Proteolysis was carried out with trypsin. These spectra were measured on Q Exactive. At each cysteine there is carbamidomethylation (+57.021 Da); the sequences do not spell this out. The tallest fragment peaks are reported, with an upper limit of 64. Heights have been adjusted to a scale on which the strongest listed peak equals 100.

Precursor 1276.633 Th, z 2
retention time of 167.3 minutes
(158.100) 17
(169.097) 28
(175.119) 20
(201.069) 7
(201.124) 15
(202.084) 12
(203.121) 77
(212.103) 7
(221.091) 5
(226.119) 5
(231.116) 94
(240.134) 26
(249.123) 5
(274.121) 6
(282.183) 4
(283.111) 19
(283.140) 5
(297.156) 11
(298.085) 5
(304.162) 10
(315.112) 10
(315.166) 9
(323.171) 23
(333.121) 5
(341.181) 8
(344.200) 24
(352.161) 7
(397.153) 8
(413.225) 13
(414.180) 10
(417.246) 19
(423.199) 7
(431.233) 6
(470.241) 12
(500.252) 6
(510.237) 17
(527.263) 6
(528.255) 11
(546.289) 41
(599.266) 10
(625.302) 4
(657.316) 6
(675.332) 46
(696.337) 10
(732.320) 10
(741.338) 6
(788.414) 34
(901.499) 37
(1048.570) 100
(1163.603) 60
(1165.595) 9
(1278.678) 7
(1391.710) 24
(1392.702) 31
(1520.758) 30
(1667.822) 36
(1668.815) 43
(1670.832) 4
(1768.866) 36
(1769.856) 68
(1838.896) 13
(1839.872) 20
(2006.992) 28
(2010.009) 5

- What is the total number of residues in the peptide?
  Peptide length = 22 residues.

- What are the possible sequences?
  {"MVISNPAATFEDIDFLIEEIER": 0.99}

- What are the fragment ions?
  internal PA (169.10); y1 (175.12); internal IS (201.12); internal SN (202.08); a2 (203.12); internal NP (212.10); b2 (231.12); internal PAA (240.13); internal TF (249.12); internal NPA (283.14); internal ISN-H2O (297.16); y2 (304.16); internal ISN (315.17); internal PAAT (341.18); b3 (344.20); b4-H2O (413.23); y3 (417.25); b4 (431.23); b5-H2O (527.26); y4 (546.29); b6-NH3 (625.30); y5-H2O (657.32); y5 (675.33); b7-NH3 (696.34); y6 (788.41); y7 (901.50); y8 (1048.57); y9 (1163.60); y11 (1391.71); y11 M+1 (1392.70); y12 (1520.76); y13 (1667.82); y13 M+1 (1668.82); y14 (1768.87); y14 M+1 (1769.86); b18 (2006.99)